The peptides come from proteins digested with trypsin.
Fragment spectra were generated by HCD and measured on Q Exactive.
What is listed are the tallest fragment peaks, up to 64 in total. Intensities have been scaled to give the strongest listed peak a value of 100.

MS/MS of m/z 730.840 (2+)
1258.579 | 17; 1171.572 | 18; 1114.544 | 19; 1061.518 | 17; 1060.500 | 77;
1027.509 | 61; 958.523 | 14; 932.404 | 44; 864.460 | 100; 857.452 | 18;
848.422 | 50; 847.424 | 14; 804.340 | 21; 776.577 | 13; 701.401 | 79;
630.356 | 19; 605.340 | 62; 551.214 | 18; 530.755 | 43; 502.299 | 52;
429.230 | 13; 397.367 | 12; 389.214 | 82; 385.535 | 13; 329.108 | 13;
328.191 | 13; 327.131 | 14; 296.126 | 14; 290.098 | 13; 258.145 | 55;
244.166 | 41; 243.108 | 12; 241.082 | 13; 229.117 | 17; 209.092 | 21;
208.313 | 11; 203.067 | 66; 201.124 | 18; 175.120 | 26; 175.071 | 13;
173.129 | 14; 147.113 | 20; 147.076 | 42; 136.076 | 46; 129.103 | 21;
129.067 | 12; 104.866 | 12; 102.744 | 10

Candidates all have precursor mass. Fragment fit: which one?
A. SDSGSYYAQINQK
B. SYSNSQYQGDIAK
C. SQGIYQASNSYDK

A (SDSGSYYAQINQK).

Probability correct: 0.99
Identified fragments:
147.113 y1 +K
389.214 y3 +NQ
502.299 y4 +I
630.356 y5 +Q
701.401 y6 +A
864.460 y7 +Y
1027.509 y8 +Y
1114.544 y9 +S
1171.572 y10 +G
203.067 b2 +SD
290.098 b3 +S
129.103 y1-H2O
258.145 y2-NH3
847.424 y7-NH3
329.108 b4-H2O
175.071 a2
243.108 int NQ
327.131 int YY
136.076 imm(Y)